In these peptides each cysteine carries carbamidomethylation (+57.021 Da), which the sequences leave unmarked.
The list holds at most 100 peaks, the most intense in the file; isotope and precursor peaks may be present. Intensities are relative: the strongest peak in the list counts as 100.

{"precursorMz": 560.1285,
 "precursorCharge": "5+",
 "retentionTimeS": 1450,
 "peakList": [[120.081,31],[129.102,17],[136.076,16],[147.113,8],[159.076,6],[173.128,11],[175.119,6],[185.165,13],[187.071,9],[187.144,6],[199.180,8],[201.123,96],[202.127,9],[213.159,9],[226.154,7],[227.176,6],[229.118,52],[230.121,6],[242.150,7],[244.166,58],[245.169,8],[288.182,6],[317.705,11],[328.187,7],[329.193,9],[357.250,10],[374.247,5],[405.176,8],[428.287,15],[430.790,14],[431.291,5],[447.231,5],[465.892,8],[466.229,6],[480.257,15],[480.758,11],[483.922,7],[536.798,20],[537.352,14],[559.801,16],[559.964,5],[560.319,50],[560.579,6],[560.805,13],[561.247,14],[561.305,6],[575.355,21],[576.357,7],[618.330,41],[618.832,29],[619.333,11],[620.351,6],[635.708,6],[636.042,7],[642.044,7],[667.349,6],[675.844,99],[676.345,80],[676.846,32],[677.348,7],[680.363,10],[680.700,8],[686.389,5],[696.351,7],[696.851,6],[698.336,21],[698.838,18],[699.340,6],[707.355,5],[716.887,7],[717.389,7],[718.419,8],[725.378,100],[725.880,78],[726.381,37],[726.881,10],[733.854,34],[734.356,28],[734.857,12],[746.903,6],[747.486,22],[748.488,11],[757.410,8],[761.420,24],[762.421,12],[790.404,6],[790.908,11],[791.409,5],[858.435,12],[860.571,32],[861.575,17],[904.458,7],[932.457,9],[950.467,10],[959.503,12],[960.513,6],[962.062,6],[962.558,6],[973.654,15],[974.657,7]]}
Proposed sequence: IRPVAPLLIPHKANIDSSIGEFAIPK
Match confidence: very high, 99%
Modifications: none; Elemental formula: C130H214N34O34; Mass error: -0.0 ppm; Protein's organism: Mus musculus; Measured neutral mass: 2795.606 Da
Peaks accounted for:
* 120.08 = immonium F
* 129.10 = y1-H2O
* 147.11 = y1
* 175.12 = b3-H2O++
* 226.15 = y2-H2O
* 244.17 = y2
* 245.17 = y2 isotope
* 288.18 = y5++
* 317.71 = b6++
* 357.25 = y3
* 374.25 = b7++
* 405.18 = GEFA internal
* 428.29 = y4
* 430.79 = b8++
* 431.29 = b8++ isotope
* 537.35 = b5
* 575.36 = y5
* 576.36 = y5 isotope
* 686.39 = y6-H2O
* 747.49 = b7
* 748.49 = b7 isotope
* 761.42 = y7
* 762.42 = y7 isotope
* 860.57 = b8
* 861.58 = b8 isotope
* 962.06 = b18++
* 962.56 = b18++ isotope
* 973.65 = b9
* 974.66 = b9 isotope

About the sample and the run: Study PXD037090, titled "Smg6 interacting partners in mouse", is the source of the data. The origin of the sample is Mus musculus. Sample details: material: chromatoid body from testis; genotype: Smg6 germ-cell conditional knockout (Ngn3-Cre); extract: DDX4 immunoprecipitation (chromatoid body isolation). Peptides were generated by digestion with trypsin. How were the spectra acquired? On LTQ Orbitrap Elite, using HCD.